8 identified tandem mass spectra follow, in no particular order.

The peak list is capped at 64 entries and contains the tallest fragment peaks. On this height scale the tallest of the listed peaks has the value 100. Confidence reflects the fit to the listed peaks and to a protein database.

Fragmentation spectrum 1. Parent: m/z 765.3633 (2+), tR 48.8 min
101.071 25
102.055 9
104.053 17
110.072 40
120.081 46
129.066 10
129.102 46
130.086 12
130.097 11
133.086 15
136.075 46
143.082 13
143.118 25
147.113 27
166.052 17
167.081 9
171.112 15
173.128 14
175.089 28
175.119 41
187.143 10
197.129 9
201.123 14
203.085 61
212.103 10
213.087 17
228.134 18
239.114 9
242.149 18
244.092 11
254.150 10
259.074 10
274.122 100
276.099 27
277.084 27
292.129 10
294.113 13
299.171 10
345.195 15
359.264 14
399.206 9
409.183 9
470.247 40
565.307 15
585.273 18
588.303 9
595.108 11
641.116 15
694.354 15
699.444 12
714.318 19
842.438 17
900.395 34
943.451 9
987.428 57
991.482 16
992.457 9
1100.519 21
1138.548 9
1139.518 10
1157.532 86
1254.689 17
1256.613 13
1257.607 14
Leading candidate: MAAVGLSWEDAHSR [99%]
Share of listed intensity explained: 53%
Fragment assignments:
102.055 immonium E
104.053 immonium M
110.072 immonium H
143.082 internal-AA
143.118 internal-AV-CO
171.112 internal-AV
173.128 internal-LS-CO
175.089 a2
175.119 y1
201.123 internal-LS
203.085 b2
228.134 internal-AVG
242.149 internal-AAV
274.122 b3
299.171 internal-AAVG
399.206 y3
470.247 y4
585.273 y5
714.318 y6
900.395 y7
987.428 y8
1100.519 y9
1139.518 y10-H2O
1157.532 y10

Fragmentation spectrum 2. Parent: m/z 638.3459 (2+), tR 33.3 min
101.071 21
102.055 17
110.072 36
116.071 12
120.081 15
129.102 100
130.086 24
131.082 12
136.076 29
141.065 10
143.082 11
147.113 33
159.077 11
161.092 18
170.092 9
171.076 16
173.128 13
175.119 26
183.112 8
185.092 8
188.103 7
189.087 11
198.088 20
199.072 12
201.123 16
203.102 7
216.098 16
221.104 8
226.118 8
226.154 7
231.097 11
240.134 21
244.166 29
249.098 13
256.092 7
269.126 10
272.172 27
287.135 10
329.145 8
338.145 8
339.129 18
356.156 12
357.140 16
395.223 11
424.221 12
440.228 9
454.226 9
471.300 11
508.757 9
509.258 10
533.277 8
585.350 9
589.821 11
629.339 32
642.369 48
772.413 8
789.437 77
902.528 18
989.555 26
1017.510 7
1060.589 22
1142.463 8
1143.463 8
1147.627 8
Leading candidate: QSASIFGNAKPR [99%]
Share of listed intensity explained: 49%
Fragment assignments:
101.071 a1
120.081 immonium F
131.082 internal-SA-CO
141.065 internal-SA-H2O
159.077 internal-SA
173.128 internal-SI-CO
175.119 y1
183.112 internal-SI-H2O
188.103 a2
198.088 b2-H2O
199.072 b2-NH3
201.123 internal-SI
216.098 b2
226.154 internal-KP
269.126 b3-H2O
272.172 y2
287.135 b3
356.156 b4-H2O
357.140 b4-NH3
395.223 y7^2+
471.300 y4
585.350 y5
629.339 prec-H2O^2+
642.369 y6
772.413 y7-NH3
789.437 y7
902.528 y8
989.555 y9
1060.589 y10
1147.627 y11

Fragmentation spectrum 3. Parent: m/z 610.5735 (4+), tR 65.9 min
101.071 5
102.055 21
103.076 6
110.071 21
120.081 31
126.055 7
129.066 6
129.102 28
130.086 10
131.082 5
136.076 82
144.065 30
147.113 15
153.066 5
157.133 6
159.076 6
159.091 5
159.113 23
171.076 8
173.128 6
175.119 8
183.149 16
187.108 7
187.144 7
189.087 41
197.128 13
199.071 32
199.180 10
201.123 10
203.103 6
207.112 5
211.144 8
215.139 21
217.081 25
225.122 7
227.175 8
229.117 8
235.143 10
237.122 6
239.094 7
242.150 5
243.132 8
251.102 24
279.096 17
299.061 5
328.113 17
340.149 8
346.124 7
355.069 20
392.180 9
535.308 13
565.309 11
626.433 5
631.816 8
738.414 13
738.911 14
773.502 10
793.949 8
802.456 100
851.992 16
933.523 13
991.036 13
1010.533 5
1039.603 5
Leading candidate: DTELDYVPVRPDEHFIRPIK [99%]
Share of listed intensity explained: 71%
Fragment assignments:
102.055 immonium E
110.071 immonium H
120.081 immonium F
129.102 y1-H2O
130.086 y1-NH3
136.076 immonium Y
147.113 y1
183.149 internal-PI-CO
189.087 a2
197.128 internal-VP
199.071 b2-H2O
201.123 internal-LD-CO
211.144 internal-PI
215.139 internal-EL-CO
217.081 b2
225.122 internal-EL-H2O
229.117 internal-LD
243.132 internal-EL
251.102 internal-DY-CO
279.096 internal-DY
328.113 b3-H2O
346.124 b3
392.180 internal-LDY
535.308 y13^3+
565.309 internal-PVRPD
626.433 y5
773.502 y6
793.949 y13-NH3^2+
802.456 y13^2+
851.992 y14^2+
933.523 y15^2+
991.036 y16^2+
1039.603 y8

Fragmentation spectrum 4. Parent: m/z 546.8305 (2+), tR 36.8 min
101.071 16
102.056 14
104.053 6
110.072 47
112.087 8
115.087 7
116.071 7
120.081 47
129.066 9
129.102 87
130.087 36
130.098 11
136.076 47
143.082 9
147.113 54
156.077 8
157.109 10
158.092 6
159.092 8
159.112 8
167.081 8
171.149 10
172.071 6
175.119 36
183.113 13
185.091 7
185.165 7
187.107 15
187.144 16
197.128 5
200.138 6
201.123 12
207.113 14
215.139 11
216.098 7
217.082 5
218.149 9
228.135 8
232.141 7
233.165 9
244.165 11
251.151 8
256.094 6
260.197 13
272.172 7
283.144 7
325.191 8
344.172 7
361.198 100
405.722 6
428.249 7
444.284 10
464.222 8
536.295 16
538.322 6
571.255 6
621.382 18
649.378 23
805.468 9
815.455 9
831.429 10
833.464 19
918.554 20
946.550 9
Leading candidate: RPPANLPSLK [90%]
Share of listed intensity explained: 35%
Fragment assignments:
112.087 immonium R-NH3
129.102 y1-H2O
130.087 y1-NH3
147.113 y1
260.197 y2
325.191 b6^2+
444.284 y4
536.295 b5
538.322 prec-NH3^2+
621.382 a6
649.378 b6
805.468 a8
815.455 b8-H2O
833.464 b8
918.554 a9
946.550 b9

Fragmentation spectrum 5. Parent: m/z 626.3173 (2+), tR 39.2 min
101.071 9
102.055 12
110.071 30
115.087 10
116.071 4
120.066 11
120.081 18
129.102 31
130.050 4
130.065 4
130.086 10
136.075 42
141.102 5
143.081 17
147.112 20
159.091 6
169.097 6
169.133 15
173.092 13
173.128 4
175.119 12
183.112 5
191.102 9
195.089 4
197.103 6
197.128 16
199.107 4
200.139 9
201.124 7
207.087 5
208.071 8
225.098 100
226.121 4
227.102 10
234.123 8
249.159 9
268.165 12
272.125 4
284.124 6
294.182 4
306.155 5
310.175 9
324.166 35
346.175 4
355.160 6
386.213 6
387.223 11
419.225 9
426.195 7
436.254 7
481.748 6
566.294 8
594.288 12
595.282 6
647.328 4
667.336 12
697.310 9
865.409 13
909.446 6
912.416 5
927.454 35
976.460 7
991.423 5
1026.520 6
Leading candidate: AAEPEGAAPAPVAT [90%]
Share of listed intensity explained: 15%
Fragment assignments:
102.055 y1-H2O
115.087 a2
120.066 y1
143.081 b2
173.092 y2-H2O
191.102 y2
272.125 b3
387.223 y4
697.310 b8
865.409 b10

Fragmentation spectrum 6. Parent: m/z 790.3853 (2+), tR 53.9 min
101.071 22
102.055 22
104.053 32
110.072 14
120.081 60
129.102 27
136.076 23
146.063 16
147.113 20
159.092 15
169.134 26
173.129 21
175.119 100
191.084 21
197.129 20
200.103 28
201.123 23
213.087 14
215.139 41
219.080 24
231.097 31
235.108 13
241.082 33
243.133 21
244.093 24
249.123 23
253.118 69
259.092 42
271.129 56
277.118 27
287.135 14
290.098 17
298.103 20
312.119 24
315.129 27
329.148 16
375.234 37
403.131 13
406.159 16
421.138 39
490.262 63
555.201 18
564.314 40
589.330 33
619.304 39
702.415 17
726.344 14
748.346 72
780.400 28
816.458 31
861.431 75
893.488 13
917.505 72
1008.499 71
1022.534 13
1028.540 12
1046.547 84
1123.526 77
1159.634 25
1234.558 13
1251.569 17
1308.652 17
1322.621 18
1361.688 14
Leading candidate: MSSDIETNIVSVER [99%]
Share of listed intensity explained: 32%
Fragment assignments:
102.055 immonium E
104.053 immonium M
175.119 y1
191.084 a2
219.080 b2
287.135 y2-NH3
290.098 internal-SSD
403.131 b4-H2O
421.138 b4
490.262 y4
589.330 y5
702.415 y6
816.458 y7
917.505 y8
1028.540 y9-H2O
1046.547 y9
1159.634 y10
1361.688 y12

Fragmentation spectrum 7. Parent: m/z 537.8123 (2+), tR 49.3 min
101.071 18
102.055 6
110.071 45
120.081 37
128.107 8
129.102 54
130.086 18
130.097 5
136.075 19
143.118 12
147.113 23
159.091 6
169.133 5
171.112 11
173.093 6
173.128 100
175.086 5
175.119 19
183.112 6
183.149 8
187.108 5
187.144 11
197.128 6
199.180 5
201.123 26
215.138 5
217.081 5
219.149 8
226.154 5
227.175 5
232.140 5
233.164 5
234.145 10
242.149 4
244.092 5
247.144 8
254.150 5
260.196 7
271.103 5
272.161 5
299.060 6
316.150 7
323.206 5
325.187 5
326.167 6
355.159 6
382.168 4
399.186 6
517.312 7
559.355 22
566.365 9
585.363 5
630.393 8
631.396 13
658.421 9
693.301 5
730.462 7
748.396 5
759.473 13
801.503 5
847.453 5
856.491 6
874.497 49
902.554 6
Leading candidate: KVDFPVELK [90%]
Share of listed intensity explained: 21%
Fragment assignments:
102.055 immonium E
120.081 immonium F
129.102 y1-H2O
130.086 y1-NH3
147.113 y1
260.196 y2
325.187 b3-H2O
326.167 b3-NH3
585.363 y5
847.453 y7

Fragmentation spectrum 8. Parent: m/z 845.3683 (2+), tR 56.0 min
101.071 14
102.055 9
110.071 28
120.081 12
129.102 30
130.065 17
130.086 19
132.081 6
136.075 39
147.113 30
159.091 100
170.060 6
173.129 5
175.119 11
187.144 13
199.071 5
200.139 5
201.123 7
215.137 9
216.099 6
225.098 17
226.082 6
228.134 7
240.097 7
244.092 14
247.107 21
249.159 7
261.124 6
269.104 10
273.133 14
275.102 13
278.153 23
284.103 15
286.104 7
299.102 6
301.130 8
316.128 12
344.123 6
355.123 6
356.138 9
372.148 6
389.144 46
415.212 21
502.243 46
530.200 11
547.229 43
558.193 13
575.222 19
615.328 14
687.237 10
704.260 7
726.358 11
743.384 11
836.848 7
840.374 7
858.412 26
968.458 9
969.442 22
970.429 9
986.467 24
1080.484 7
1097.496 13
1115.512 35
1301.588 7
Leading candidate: (pyro)-QYNWEQDQISHMK [99%]
Share of listed intensity explained: 82%
Fragment assignments:
101.071 immonium Q
102.055 immonium E
110.071 immonium H
129.102 y1-H2O
130.086 y1-NH3
136.075 immonium Y
147.113 y1
159.091 immonium W
173.129 internal-IS-CO
201.123 internal-IS
216.099 internal-QD-CO
225.098 internal-SH
244.092 internal-QD
247.107 a2
261.124 y2-NH3
269.104 internal-HM
273.133 internal-NW-CO
275.102 b2
278.153 y2
301.130 internal-NW
316.128 internal-WE
356.138 internal-SHM
372.148 internal-QDQ
389.144 b3
415.212 y3
502.243 y4
547.229 a4
558.193 b4-NH3
575.222 b4
615.328 y5
687.237 b5-NH3
704.260 b5
726.358 y6-NH3
743.384 y6
836.848 prec-NH3^2+
858.412 y7
968.458 y8-H2O
969.442 y8-NH3
986.467 y8
1097.496 y9-H2O
1115.512 y9
1301.588 y10

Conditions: The sample derives from Drosophila melanogaster. Digestion enzyme: trypsin. The instrument in this experiment was Q Exactive; ions were fragmented by HCD.